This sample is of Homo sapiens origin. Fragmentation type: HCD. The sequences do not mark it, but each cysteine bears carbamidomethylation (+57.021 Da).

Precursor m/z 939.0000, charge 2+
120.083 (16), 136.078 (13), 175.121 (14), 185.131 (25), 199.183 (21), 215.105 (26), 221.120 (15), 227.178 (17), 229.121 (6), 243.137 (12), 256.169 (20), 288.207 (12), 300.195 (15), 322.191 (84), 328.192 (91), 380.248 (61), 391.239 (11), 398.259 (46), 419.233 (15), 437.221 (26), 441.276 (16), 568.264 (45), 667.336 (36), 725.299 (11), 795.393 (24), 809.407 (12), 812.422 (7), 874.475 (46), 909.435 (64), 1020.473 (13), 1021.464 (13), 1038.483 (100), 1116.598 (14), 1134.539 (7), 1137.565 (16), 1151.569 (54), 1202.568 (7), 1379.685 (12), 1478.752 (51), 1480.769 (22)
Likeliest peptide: KIRVDIIENQVMDFR as its M+1 isotope [probable, 85%]; KIR[+0.9840]VDIIENQVMDFR [unlikely, 5%]
Modifications: none; Monoisotopic mass: 1875.0037 Da; Cleavages seen: 12 of 14; Protein's organism: Homo sapiens
Annotated peaks (best match): {"y8": 1038.483, "int. VDI": 328.192, "y2": 322.191, "y7": 909.435, "y9": 1151.569, "y12": 1478.752, "y14^2+": 874.475, "y4": 568.264, "y5": 667.336, "y3": 437.221, "int. VD": 215.105, "y6": 795.393, "int. II-CO": 199.183, "int. II": 227.178, "int. VDII": 441.276, "imm. F": 120.083, "y1": 175.121, "y8-NH3": 1021.464, "y8-H2O": 1020.473, "int. IE": 243.137, "y11": 1379.685, "y9-NH3": 1134.539, "int. DI": 229.121}